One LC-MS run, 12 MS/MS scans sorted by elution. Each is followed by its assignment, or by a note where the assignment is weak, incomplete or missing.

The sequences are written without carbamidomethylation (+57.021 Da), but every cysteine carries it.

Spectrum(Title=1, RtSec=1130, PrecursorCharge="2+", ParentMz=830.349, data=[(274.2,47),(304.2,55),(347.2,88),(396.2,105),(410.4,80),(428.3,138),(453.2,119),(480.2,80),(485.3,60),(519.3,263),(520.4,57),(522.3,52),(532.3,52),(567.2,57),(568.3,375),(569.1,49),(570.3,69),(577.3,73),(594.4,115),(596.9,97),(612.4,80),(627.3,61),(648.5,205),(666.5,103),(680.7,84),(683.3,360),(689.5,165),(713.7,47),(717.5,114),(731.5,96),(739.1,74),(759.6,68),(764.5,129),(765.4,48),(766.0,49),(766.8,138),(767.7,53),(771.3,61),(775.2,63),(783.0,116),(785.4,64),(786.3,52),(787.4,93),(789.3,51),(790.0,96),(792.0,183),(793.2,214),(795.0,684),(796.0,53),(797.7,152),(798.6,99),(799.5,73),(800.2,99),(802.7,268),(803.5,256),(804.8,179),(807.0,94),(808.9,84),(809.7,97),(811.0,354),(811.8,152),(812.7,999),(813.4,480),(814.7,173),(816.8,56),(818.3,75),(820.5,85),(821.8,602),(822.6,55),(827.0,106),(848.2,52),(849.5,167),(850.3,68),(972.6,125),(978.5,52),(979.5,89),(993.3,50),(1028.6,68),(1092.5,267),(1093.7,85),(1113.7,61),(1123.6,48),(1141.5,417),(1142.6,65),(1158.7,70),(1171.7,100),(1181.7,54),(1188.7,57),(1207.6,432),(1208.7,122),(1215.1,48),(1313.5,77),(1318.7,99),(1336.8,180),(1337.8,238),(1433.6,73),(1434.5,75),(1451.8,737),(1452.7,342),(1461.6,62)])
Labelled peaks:
y3 347.2
y5 519.3
y7 689.5
y8 849.5
y9 978.5
y10 1092.5
y11 1207.6
y12 1336.8
y13 1451.8
y14++ 795.0
b4 453.2
b5 568.3
b9 1028.6
b10 1141.5
b12 1313.5
y13-H2O 1433.6
y13-NH3 1434.5
b10-H2O 1123.6
p-H2O++ 821.8
y5 13C 520.4
b5 13C 569.1
b10 13C 1142.6
y11 13C 1208.7
y13 13C 1452.7
Sequence: AHDEN(deam)NECGIGDTVK
Match confidence: fairly confident, 90%
Alternative assignments: AHDENN(deam)ECGIGDTVK - doubtful, 5%
Matched intensity: 38%

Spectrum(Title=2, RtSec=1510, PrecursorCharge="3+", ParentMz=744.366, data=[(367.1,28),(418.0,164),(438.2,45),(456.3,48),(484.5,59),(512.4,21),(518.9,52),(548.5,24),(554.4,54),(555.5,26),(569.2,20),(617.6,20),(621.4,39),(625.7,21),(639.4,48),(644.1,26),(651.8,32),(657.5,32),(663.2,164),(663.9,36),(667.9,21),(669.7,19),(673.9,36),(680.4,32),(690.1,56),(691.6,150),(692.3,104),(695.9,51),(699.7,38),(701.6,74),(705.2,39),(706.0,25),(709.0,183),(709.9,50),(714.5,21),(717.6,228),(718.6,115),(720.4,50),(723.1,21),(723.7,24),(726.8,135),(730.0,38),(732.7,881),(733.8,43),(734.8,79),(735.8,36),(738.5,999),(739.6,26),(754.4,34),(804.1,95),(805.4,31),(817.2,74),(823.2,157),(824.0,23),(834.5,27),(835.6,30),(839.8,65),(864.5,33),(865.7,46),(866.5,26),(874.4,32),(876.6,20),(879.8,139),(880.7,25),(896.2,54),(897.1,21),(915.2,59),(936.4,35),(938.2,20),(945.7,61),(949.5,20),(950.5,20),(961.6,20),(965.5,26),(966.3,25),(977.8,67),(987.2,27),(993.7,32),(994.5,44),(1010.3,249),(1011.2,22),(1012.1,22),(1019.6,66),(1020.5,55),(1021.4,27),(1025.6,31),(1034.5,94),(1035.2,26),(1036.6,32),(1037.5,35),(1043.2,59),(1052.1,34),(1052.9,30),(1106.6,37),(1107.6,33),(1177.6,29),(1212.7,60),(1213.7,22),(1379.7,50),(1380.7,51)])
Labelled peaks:
y5 621.4
y6 720.4
y8 834.5
y8++ 418.0
y9 949.5
y10 1036.6
y16++ 823.2
y17++ 879.8
y20+++ 663.2
b21-NH3++ or b21-H2O++ 1034.5
p-H2O+++ 738.5
Sequence: EN(deam)GTALHVMGLASDGGVHSHLK
Match confidence: leaning, 70%
Alternative assignments: other - doubtful, 30%

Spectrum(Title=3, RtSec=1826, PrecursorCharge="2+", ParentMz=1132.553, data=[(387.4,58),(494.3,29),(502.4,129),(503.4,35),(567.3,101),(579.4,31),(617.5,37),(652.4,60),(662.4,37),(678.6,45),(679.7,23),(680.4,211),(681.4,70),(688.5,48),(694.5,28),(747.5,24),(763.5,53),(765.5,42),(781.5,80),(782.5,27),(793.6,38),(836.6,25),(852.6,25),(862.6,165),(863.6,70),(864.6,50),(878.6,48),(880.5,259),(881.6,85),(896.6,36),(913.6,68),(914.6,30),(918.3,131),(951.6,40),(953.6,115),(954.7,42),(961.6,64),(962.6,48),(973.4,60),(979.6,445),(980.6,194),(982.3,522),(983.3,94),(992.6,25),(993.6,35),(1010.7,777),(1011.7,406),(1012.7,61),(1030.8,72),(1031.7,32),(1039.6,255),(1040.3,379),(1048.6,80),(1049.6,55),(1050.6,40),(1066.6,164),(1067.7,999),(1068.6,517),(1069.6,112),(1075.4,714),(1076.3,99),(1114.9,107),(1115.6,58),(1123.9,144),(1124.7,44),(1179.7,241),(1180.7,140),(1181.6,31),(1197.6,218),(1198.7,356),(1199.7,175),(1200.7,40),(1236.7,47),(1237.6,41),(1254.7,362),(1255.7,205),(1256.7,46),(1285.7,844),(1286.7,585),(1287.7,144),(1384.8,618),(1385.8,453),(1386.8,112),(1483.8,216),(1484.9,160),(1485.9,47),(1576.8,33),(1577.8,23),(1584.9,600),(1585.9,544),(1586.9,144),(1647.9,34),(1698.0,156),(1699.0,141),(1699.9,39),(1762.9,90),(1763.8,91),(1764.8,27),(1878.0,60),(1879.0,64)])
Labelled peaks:
y3 387.4
y4 502.4
y5 617.5
y6 688.5
y8 913.6
y9 1010.7
y10 1067.7
y11 1198.7
y12 1285.7
y13 1384.8
y14 1483.8
y15 1584.9
y16 1698.0
y17++ 918.3
y18++ 953.6
y19++ 982.3
y20++ 1039.6
y21++ 1075.4
b6 567.3
b7 680.4
b8 781.5
b9 880.5
b10 979.6
b11 1066.6
b12 1197.6
b13 1254.7
b16 1576.8
b17 1647.9
b18 1762.9
b19 1878.0
y8-NH3 896.6
y9-H2O 992.6
y9-NH3 993.6
b7-H2O 662.4
b8-H2O 763.5
b9-H2O 862.6
b10-H2O 961.6
b11-H2O 1048.6
b12-H2O 1179.7
b13-H2O 1236.7
a7 652.4
a9 852.6
a10 951.6
p-H2O++ 1123.9
y4 13C 503.4
b7 13C 681.4
b8 13C 782.5
b9 13C 881.6
y8 13C 914.6
b10 13C 980.6
y9 13C 1011.7
y10 13C 1068.6
y11 13C 1199.7
b13 13C 1255.7
y12 13C 1286.7
y13 13C 1385.8
y14 13C 1484.9
b16 13C 1577.8
y15 13C 1585.9
y16 13C 1699.0
b18 13C 1763.8
b19 13C 1879.0
Sequence: DAN(deam)GAHITVVSMGPPQADDVLR
Match confidence: fairly confident, 90%
Matched intensity: 84%

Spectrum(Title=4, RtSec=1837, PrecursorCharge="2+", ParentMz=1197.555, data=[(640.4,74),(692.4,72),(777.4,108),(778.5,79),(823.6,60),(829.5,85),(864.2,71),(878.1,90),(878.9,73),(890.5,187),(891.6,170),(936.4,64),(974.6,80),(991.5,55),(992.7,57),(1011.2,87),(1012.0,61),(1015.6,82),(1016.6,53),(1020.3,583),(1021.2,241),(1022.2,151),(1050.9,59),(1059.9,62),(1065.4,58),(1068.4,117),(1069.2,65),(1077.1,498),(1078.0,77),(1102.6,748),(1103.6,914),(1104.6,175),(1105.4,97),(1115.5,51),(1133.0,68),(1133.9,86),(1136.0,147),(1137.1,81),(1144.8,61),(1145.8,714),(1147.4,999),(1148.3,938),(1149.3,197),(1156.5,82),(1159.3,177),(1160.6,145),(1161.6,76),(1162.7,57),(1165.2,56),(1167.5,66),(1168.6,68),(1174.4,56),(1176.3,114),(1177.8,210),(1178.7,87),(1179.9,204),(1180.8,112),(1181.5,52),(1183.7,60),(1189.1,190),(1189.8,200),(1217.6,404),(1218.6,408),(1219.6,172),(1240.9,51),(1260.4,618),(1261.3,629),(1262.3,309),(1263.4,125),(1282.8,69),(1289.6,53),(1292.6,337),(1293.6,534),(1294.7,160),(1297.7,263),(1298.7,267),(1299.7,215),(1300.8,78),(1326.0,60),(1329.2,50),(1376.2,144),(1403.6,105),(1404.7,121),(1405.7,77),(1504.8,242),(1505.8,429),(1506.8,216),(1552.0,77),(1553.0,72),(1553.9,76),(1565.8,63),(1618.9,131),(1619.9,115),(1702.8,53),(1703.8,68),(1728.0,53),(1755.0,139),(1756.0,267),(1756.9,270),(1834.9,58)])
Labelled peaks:
y6 692.4
y7 829.5
y8 1015.6
y9 1102.6
y10 1217.6
y11 1403.6
y12 1504.8
y14 1755.0
y14++ 878.1
b6 640.4
b7 777.4
b8 890.5
b9 991.5
b11 1292.6
b13 1565.8
b14 1702.8
b9-NH3 974.6
b10-NH3 1160.6
y8 13C 1016.6
b10-NH3 13C 1161.6
b14 13C 1703.8
Sequence: IENPADHITWN(deam)SWHMSGIER
Match confidence: leaning, 80%
Alternative assignments: other - doubtful, 20%

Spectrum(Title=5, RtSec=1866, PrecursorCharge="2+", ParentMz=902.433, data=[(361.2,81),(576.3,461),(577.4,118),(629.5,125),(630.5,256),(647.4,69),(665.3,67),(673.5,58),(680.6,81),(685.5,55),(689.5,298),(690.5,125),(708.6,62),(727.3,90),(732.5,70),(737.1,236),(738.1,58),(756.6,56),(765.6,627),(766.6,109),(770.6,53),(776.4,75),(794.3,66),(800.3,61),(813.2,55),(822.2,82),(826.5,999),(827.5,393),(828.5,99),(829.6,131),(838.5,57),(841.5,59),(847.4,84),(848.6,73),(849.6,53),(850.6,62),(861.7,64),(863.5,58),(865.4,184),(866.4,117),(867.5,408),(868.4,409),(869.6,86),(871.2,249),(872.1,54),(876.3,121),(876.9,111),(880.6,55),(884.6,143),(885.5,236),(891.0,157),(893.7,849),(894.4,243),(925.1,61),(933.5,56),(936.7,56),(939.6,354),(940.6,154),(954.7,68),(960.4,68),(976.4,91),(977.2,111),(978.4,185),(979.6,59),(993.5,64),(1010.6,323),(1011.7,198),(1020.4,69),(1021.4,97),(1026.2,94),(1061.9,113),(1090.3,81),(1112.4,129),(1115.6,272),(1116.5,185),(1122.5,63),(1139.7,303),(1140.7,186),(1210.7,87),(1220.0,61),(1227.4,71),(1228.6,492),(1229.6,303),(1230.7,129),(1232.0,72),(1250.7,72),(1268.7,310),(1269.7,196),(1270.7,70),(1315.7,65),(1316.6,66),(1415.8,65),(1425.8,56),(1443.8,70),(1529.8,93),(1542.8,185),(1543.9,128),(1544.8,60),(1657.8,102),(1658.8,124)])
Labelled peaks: none
Sequence: not identified

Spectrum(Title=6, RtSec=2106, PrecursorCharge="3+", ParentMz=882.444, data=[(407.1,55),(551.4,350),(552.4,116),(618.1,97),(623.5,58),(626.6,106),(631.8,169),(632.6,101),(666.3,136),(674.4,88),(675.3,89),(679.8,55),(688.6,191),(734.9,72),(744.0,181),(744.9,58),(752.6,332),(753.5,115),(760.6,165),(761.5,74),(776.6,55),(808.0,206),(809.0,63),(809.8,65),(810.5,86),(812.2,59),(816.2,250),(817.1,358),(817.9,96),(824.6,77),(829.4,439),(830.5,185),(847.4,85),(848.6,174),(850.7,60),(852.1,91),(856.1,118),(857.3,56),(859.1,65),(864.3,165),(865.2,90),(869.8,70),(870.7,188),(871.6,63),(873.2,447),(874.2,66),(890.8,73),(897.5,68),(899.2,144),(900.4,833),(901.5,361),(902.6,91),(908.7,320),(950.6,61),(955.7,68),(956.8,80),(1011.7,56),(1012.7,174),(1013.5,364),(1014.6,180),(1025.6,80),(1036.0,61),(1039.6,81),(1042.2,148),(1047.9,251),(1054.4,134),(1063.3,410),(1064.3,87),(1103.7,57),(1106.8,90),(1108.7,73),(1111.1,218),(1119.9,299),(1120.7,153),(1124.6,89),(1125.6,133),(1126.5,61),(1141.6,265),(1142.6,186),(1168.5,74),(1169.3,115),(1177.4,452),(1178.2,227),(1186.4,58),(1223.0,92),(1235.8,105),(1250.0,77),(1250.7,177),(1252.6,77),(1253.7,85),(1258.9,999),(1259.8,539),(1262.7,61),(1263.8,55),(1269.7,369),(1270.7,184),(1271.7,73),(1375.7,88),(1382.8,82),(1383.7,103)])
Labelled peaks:
y4 551.4
y5 666.3
y6 829.4
y7 900.4
y8 1013.5
y9 1141.6
y10 1269.7
y11 1382.8
y12++ 760.6
y14++ 899.2
y15++ 955.7
y16++ 1012.7
y17++ 1063.3
y18++ 1119.9
y19++ 1177.4
y20++ 1258.9
b3 407.1
b7 848.6
b8 1011.7
b9 1125.6
b10 1262.7
b10++ 631.8
b11 1375.7
b11++ 688.6
b12++ 752.6
b14++ 873.2
b15++ 908.7
b17++ 1047.9
b20++ 1235.8
y10-NH3 1252.6
y4 13C 552.4
y7 13C 901.5
y8 13C 1014.6
b9 13C 1126.5
y9 13C 1142.6
b10 13C 1263.8
y10 13C 1270.7
Sequence: KYDITNLYNHLQQIAYDNYVR at M+1
Match confidence: confident, 98%
Matched intensity: 57%

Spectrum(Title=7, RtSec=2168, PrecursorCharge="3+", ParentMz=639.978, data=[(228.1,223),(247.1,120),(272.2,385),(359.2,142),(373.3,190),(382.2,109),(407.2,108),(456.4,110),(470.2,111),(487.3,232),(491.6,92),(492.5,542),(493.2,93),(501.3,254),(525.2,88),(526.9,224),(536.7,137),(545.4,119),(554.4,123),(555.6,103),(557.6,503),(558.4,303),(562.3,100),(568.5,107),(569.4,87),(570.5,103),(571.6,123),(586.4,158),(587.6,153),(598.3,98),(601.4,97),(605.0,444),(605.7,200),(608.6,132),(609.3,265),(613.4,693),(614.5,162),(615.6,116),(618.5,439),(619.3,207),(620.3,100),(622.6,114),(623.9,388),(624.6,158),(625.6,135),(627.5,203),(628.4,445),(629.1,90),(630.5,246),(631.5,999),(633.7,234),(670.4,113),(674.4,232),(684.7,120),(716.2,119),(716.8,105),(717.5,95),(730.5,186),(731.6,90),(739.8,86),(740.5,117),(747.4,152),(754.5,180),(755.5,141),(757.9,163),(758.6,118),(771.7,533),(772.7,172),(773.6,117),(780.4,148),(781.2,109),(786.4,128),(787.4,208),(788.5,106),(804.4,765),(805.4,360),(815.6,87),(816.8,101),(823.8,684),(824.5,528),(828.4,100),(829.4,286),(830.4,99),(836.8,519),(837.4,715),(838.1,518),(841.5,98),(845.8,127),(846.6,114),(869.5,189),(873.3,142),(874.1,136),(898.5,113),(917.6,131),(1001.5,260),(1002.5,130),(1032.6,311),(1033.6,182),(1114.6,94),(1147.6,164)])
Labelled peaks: none
Sequence: no reliable match

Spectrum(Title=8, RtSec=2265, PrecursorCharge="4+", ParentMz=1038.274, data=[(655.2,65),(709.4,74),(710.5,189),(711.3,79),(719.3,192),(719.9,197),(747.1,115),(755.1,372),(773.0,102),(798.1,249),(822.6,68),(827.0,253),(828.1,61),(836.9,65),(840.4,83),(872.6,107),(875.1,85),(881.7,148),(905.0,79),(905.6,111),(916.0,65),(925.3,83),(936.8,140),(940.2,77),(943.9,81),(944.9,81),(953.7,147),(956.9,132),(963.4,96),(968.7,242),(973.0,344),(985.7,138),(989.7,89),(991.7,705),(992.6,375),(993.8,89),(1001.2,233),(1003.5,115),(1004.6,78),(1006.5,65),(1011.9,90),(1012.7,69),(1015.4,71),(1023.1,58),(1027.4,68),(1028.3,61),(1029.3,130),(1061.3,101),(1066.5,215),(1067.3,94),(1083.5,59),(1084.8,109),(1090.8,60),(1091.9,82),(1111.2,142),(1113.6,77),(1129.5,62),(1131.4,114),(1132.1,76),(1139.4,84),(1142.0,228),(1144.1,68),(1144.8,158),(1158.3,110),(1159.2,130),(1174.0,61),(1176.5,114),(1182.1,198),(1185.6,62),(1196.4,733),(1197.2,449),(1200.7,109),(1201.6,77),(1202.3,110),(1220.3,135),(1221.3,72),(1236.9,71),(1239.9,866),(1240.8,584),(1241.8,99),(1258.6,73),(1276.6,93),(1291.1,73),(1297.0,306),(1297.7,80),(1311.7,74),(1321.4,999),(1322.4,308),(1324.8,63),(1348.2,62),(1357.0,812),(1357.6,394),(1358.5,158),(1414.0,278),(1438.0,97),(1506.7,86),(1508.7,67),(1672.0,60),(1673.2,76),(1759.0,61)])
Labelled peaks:
y19++ 1091.9
y22++ 1239.9
y23++ 1321.4
y23+++ 881.7
y25++ 1414.0
y27++ 1506.7
b8 840.4
b9 953.7
b13 1324.8
b15 1508.7
b15++ 755.1
b16 1672.0
b17 1759.0
b21++ 1084.8
b7-H2O 709.4
b8-H2O 822.6
y21++ or b12 1196.4
y24++ or b26++ 1357.0
b14 or y12 1438.0
Sequence: QAIIDSVLLGEGQLAYSPLQAGPYNNPDIEKFDYN(deam)PAK
Match confidence: doubtful, 30%
Alternative assignments: QAIIDSVLLGEGQLAYSPLQAGPYN(deam)NPDIEKFDYNPAK - doubtful, 25%; QAIIDSVLLGEGQLAYSPLQAGPYNN(deam)PDIEKFDYNPAK - doubtful, 25%; other - doubtful, 20%

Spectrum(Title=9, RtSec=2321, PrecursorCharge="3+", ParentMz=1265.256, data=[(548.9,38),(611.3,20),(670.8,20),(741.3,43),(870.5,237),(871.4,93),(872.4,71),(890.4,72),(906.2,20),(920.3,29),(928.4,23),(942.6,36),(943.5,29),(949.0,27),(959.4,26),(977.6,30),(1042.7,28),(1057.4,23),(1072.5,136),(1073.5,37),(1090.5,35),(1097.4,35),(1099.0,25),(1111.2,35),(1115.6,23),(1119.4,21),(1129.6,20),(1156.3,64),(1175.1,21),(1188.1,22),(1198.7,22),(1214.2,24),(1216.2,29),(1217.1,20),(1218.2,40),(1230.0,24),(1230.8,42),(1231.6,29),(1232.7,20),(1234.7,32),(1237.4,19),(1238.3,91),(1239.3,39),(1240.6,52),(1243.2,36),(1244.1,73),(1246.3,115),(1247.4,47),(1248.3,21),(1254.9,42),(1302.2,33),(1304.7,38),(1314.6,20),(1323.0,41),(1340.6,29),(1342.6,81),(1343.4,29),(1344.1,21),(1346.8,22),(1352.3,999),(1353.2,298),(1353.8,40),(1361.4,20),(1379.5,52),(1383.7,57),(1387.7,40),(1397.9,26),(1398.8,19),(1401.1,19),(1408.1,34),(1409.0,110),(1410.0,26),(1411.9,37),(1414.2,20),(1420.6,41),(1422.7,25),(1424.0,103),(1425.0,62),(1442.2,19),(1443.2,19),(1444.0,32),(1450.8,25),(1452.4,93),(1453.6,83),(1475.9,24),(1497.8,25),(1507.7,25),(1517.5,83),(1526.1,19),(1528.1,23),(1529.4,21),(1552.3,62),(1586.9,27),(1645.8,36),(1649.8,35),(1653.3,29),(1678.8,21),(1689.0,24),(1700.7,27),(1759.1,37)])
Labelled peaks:
y7 928.4
y16++ 870.5
y23++ 1246.3
y25++ 1352.3
y26++ 1409.0
y27++ 1452.4
y29++ 1552.3
y31++ 1653.3
b9 890.4
b11 1090.5
b10-H2O 959.4
b11-H2O 1072.5
b29-H2O++ 1424.0
b11-H2O 13C 1073.5
Sequence: AADTEAMAESIPDN(deam)GGLYFVPAFTGLGAPHWNMNAR at M+1
Match confidence: leaning, 70%
Alternative assignments: other - doubtful, 30%

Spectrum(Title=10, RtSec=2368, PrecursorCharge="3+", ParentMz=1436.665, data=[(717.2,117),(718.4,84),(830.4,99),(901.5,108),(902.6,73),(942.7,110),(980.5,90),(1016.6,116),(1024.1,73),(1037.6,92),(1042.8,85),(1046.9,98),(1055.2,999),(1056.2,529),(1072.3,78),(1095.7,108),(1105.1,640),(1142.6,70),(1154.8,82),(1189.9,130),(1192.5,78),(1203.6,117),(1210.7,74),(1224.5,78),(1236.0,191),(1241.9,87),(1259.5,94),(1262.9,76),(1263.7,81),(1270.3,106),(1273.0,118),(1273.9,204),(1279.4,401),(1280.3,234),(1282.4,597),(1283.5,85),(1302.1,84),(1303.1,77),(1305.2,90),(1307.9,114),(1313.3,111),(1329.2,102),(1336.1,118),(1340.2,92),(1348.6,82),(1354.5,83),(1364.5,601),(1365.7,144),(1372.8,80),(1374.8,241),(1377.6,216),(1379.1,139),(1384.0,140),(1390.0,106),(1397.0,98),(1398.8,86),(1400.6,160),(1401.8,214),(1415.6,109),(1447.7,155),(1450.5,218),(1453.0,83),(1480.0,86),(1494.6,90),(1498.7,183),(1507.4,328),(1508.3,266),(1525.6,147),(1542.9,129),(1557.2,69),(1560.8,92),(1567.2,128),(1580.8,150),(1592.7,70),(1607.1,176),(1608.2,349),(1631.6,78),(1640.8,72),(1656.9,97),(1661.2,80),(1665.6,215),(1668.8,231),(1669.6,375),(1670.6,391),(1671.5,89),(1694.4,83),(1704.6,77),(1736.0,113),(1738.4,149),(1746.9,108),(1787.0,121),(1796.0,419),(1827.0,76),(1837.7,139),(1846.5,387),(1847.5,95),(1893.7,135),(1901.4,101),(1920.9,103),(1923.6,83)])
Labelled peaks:
y5 717.2
y6 830.4
y7 901.5
y8 1016.6
y12 1447.7
y13 1560.8
y15 1746.9
y19++ 1105.1
y20++ 1154.8
y21++ 1236.0
y22++ 1279.4
y23++ 1336.1
y24++ 1364.5
y27++ 1507.4
y28++ 1557.2
y29++ 1608.2
y29+++ 1072.3
y30++ 1665.6
y32++ 1796.0
y33++ 1846.5
b15 1580.8
b32++ 1704.6
b26++ or y37+++ 1374.8
y7 13C 902.6
Sequence: GELSTETNFDTVNGDGISYVVPQ(deam)HVSLANMDDALTFYMR
Match confidence: tentative, 45%
Alternative assignments: GELSTETNFDTVNGDGISYVVPQHVSLAN(deam)MDDALTFYMR - tentative, 45%

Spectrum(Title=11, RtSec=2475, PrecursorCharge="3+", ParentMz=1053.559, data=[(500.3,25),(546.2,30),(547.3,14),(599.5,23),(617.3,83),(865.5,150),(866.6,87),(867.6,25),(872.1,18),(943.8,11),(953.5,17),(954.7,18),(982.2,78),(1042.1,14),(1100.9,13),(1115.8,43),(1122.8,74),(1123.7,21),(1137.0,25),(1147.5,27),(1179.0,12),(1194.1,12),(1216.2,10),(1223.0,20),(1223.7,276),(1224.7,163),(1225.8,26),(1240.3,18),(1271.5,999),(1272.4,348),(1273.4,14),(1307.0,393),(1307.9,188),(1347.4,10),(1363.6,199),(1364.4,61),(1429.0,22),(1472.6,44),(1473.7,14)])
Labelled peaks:
y21++ 1122.8
y24++ 1271.5
y25++ 1307.0
y26++ 1363.6
y27++ 1429.0
y28++ 1472.6
y28+++ 982.2
b5 546.2
b6 617.3
y25-H2O+++ 865.5
b6-H2O 599.5
b5 13C 547.3
Sequence: DVSMLAPSIYEAFNIASTGRPGPVVIDIPK at M+1
Match confidence: fairly confident, 90%
Matched intensity: 58%

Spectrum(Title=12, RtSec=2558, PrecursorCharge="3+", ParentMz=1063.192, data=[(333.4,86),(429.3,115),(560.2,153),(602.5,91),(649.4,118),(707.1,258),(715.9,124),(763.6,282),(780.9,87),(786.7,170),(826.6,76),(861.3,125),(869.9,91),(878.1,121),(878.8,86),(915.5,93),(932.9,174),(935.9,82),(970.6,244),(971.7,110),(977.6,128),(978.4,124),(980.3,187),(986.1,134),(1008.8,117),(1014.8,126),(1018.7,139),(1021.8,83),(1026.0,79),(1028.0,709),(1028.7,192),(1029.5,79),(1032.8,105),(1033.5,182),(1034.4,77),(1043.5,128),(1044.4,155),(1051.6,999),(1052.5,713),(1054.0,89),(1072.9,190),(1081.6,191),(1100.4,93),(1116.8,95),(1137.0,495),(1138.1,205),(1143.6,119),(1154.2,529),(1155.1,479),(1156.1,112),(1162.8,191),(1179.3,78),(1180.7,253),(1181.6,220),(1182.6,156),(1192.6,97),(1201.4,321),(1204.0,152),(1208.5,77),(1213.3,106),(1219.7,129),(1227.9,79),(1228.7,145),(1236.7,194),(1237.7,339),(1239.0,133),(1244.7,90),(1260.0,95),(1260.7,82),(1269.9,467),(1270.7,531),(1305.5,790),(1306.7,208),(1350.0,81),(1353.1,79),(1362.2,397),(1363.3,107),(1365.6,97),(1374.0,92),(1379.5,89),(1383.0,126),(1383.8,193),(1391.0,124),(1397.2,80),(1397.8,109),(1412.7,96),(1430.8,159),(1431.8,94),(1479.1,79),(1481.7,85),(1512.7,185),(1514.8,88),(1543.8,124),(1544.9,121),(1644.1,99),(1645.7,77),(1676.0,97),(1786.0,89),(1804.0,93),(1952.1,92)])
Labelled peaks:
y9 1051.6
y11 1236.7
y12 1383.8
y13 1512.7
y17++ 980.3
y20++ 1137.0
y21++ 1201.4
y23++ 1305.5
y25++ 1397.2
y26++ 1479.1
b8 915.5
b9 1028.7
b11 1228.7
b13 1430.8
b13++ 715.9
b14 1543.8
b16 1804.0
b25++ 1391.0
y9-H2O 1033.5
b10-H2O 1081.6
b13-H2O 1412.7
b14-H2O++ 763.6
y5 or b6 649.4
b23-H2O++ or y22-H2O++ 1260.7
y22++ or b23++ 1269.9
b9 13C 1029.5
y9-H2O 13C 1034.4
y9 13C 1052.5
b13 13C 1431.8
b14 13C 1544.9
Sequence: ETYALAHELAEMALMEFGKPFGTQNFLK at M+1
Match confidence: confident, 99%
Matched intensity: 40%

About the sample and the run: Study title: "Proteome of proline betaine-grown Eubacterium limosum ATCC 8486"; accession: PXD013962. The sample was prepared from Eubacterium limosum. Sample details: strain: ATCC 8486; material: cells; medium: defined medium with 50 mM proline betaine; treatment: growth substrate proline betaine. Peptides were generated by digestion with trypsin. Source instrument: Orbitrap Fusion. MS2 resolution: low (0.5 m/z tolerance).